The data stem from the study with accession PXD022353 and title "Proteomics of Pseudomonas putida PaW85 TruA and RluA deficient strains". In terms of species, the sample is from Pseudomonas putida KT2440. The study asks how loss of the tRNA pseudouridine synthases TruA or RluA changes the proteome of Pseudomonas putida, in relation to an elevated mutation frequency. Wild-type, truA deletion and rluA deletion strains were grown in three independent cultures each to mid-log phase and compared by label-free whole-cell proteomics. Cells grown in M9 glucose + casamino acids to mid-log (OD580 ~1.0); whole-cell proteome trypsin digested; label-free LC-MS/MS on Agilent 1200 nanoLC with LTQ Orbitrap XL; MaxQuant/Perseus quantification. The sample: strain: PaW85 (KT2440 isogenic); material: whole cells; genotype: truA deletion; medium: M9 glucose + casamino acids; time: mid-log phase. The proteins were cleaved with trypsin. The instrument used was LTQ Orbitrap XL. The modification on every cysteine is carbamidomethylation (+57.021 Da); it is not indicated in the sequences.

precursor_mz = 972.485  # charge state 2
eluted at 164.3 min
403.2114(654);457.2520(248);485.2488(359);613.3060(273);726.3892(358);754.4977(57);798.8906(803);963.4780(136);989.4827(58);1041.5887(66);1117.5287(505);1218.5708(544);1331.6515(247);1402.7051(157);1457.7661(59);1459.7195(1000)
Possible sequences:
* YALHGALTGASEAIADMPR [fairly confident]
Mods: none; Calculated mass: 1942.9571 Da; Cleavages seen: 7 of 18; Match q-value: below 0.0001; Source protein: FAD dependent oxidoreductase domain-containing protein (PP_4931, Q88D96); Location: 58-76; Observed mass: 1942.955 Da; Residues the ladder does not order: Y1-L3, G9-D16, M17-R19
Peak assignments: 403.2114 y3; 457.2520 a4; 485.2488 b4; 613.3060 b6; 726.3892 b7; 798.8906 y16++; 963.4780 parent-H2O++; 1117.5287 y11; 1218.5708 y12; 1331.6515 y13; 1402.7051 y14; 1459.7195 y15